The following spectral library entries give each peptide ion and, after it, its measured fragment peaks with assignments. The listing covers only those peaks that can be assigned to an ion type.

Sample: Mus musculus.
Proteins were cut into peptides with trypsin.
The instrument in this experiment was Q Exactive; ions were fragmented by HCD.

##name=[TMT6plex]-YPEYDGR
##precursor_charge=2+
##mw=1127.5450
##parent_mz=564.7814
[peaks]
112.088 <0.06> Imm-R-NH3,
136.076 <0.09> Imm-Y,
157.109 <0.02> y1-H2O,
158.093 <0.16> y1-NH3,
175.119 <0.13> y1,
199.108 <0.03> PE-CO internal,
215.114 <0.10> y2-NH3,
227.103 <0.12> PE internal,
230.171 <0.76> intact tag,
232.141 <1.00> y2,
279.098 <0.02> YD internal,
330.141 <0.02> y3-NH3,
365.239 <0.20> a1,
390.166 <0.03> PEY internal,
393.234 <0.29> b1,
490.287 <0.02> b2,
505.193 <0.05> PEYD internal,
510.231 <0.07> y4,
591.334 <0.03> a3,
619.330 <0.12> b3,
719.300 <0.02> y6-NH3,
736.327 <0.11> y6,
782.392 <0.02> b4,
897.421 <0.10> b5
Est. probability: 99%

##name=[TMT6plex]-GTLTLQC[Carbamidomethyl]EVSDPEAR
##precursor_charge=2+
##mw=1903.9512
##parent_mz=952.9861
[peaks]
112.087 <0.03> Imm-R-NH3,
157.109 <0.02> y1-H2O,
158.093 <0.07> y1-NH3,
175.119 <0.21> y1,
187.108 <0.02> VS internal,
199.108 <0.07> PE-CO internal,
227.103 <0.12> PE internal,
229.130 <0.07> y2-NH3,
230.170 <0.15> intact tag,
246.156 <0.72> y2,
259.197 <0.03> a1,
287.192 <0.07> b1,
290.081 <0.02> C[Carbamidomethyl]E internal,
298.140 <0.06> PEA internal,
360.244 <0.08> a2,
370.229 <0.01> b2-H2O,
388.240 <0.15> b2,
454.242 <0.03> y4-H2O,
455.224 <0.10> y4-NH3,
472.252 <1.00> y4,
473.328 <0.07> a3,
501.324 <0.13> b3,
574.377 <0.04> a4,
584.361 <0.06> b4-H2O,
602.372 <0.18> b4,
687.461 <0.03> a5,
697.445 <0.03> b5-H2O,
715.455 <0.10> b5,
773.379 <0.02> y7,
815.519 <0.01> a6,
843.514 <0.08> b6,
975.553 <0.01> a7,
1003.548 <0.02> b7,
1062.453 <0.01> y9,
1132.589 <0.04> b8,
1231.658 <0.02> b9,
1416.695 <0.02> b11-NH3,
1433.714 <0.06> b11,
1434.718 <0.08> b11 isotope
Est. probability: 99%

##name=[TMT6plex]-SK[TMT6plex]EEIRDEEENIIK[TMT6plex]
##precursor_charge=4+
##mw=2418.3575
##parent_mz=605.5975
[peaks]
102.056 <0.10> Imm-E,
230.170 <0.72> intact tag,
337.735 <0.05> b2^2,
376.276 <1.00> y1,
401.248 <0.05> b6^3,
402.255 <0.11> b3^2,
439.592 <0.18> b7^3,
466.777 <0.26> b4^2,
482.605 <0.11> b8^3,
489.361 <0.85> y2,
523.320 <0.06> b5^2,
525.620 <0.10> b9^3,
568.635 <0.15> b10^3,
592.857 <0.06> b6-NH3^2,
601.094 <0.05> precursor-H2O^4,
601.345 <0.09> precursor-NH3^4,
601.591 <0.11> precursor-NH3^4 isotope,
601.838 <0.06> precursor-NH3^4 2nd isotope,
602.445 <0.12> y3,
644.343 <0.07> b12^3,
650.370 <0.18> b7-NH3^2,
658.884 <0.09> b7^2,
714.890 <0.06> b8-NH3^2,
716.486 <0.07> y4,
744.417 <0.05> y10^2,
744.918 <0.05> y10^2 isotope,
779.413 <0.05> b9-NH3^2,
787.929 <0.05> b9^2,
788.426 <0.07> b9^2 isotope,
852.445 <0.14> b10^2,
900.958 <0.10> b11-NH3^2,
909.469 <0.52> b11^2,
932.544 <0.06> b4,
966.008 <0.06> b12^2
Est. probability: 99%

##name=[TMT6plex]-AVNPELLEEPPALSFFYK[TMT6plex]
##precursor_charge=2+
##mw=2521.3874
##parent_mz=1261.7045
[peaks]
141.102 <0.03> PA-CO internal,
169.097 <0.07> PA internal,
195.113 <0.04> PP internal,
199.108 <0.06> PE-CO internal,
209.093 <0.02> PE-H2O internal,
212.103 <0.06> NP internal,
227.103 <0.18> PE internal,
230.171 <1.00> intact tag,
243.134 <0.03> EL internal,
266.150 <0.09> PPA internal,
273.213 <0.36> a1,
282.181 <0.02> PAL internal,
301.208 <0.99> b1,
340.187 <0.10> PEL internal,
341.146 <0.04> NPE internal,
372.281 <0.27> a2,
376.276 <0.28> y1,
379.235 <0.10> PPAL internal,
400.276 <0.58> b2,
454.230 <0.04> NPEL internal,
466.267 <0.04> PPALS internal,
486.324 <0.15> a3,
514.320 <0.75> b3,
539.340 <0.24> y2,
582.311 <0.02> PELLE internal,
611.372 <0.05> b4,
649.871 <0.02> y9^2,
686.408 <0.17> y3,
712.420 <0.13> a5,
723.386 <0.03> b5-NH3,
740.414 <0.39> b5,
825.504 <0.11> a6,
833.477 <0.11> y4,
853.500 <0.28> b6,
920.508 <0.13> y5,
938.588 <0.02> a7,
966.585 <0.14> b7,
1033.593 <0.04> y6,
1095.624 <0.12> b8,
1104.629 <0.04> y7,
1201.681 <0.04> y8,
1202.686 <0.05> y8 isotope,
1224.665 <0.09> b9,
1298.740 <0.19> y9,
1299.742 <0.23> y9 isotope
Est. probability: 99%

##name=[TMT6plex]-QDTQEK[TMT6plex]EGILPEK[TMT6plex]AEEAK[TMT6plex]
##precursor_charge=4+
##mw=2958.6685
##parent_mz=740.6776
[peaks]
230.170 <1.00> intact tag,
330.235 <0.04> a1,
358.229 <0.10> b1,
376.276 <0.28> y1,
447.313 <0.15> y2,
473.257 <0.26> b2,
558.346 <0.03> y3-H2O,
567.352 <0.09> y6^2,
576.354 <0.09> y3,
594.836 <0.06> b6^2,
659.351 <0.07> b7^2,
680.398 <0.20> y8^2,
687.867 <0.12> b8^2,
705.400 <0.08> y4,
710.432 <0.04> y13^3,
735.408 <0.03> b9-H2O^2,
736.422 <0.07> precursor-NH3^4,
736.672 <0.04> precursor-NH3^4 isotope,
736.940 <0.06> y9^2,
737.443 <0.07> y9^2 isotope,
744.409 <0.14> b9^2,
776.437 <0.07> y5,
800.951 <0.10> b10^2,
821.996 <0.03> y11^2,
829.813 <0.06> y16^3,
831.402 <0.06> b5,
1359.792 <0.05> y8
Est. probability: 99%

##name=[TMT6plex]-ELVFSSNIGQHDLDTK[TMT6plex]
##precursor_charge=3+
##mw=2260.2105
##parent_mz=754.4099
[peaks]
101.071 <0.05> Imm-Q,
110.072 <0.71> Imm-H,
120.081 <0.21> Imm-F,
202.083 <0.04> SN internal,
230.170 <1.00> intact tag,
253.093 <0.27> HD internal,
331.218 <0.22> a1,
359.213 <0.64> b1,
376.276 <0.41> y1,
438.173 <0.06> GQHD internal,
444.302 <0.15> a2,
472.297 <0.54> b2,
477.324 <0.93> y2,
479.264 <0.15> y6^2,
481.205 <0.07> HDLD internal,
543.372 <0.07> a3,
571.365 <0.61> b3,
592.351 <0.28> y3,
705.435 <0.36> y4,
718.434 <0.31> b4,
787.456 <0.06> b5-H2O,
805.466 <0.14> b5,
820.462 <0.33> y5,
874.488 <0.11> b6-H2O,
892.498 <0.09> b6,
957.521 <0.12> y6,
978.547 <0.05> a7,
988.533 <0.07> b7-H2O,
1006.542 <0.32> b7,
1119.629 <0.07> b8,
1142.596 <0.05> y8,
1176.646 <0.06> b9,
1304.707 <0.05> b10
Est. probability: 99%